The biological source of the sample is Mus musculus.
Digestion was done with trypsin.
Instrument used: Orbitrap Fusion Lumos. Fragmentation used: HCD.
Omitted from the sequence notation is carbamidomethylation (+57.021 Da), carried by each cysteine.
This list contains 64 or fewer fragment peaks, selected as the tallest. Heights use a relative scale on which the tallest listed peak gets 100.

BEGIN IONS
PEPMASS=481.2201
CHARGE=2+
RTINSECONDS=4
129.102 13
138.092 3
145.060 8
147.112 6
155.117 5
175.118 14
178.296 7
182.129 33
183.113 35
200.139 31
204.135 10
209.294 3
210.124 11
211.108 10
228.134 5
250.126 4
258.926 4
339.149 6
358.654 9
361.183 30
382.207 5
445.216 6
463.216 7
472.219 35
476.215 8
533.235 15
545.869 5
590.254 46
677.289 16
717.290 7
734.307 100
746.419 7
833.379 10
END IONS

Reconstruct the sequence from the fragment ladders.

Neutral precursor mass: 960.426 Da, from m/z 481.2201 at charge 2+.

The y ions, taken from the C-terminus, build up from water plus a proton (19.018):
y1 175.118: +156.100 = R
y ion 361.183: +186.065 = a gap, perhaps W, or A + D, or E + G
y ion 476.215: +115.032 = D
y ion 533.235: +57.020 = G
y ion 590.254: +57.019 = G
y ion 677.289: +87.035 = S
y ion 734.307: +57.018 = G
y ion 833.379: +99.072 = V
Gap from the last y ion to MH+: 128.05 = Q

Partial sequence: QVGSGGD{186.065}R.

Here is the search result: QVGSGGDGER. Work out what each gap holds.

186.065 = GE (calculated 186.064)
Whole peptide: calculated 960.426 Da, measured 960.426.

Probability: 0.99
Peaks accounted for:
145.060  GS internal
175.118  y1
200.139  a2
210.124  b2-H2O
211.108  b2-NH3
228.134  b2
339.149  y7^2+
358.654  y8-H2O^2+
361.183  y3
472.219  precursor-H2O^2+
476.215  y4
533.235  y5
590.254  y6
677.289  y7
717.290  y8-NH3
734.307  y8
833.379  y9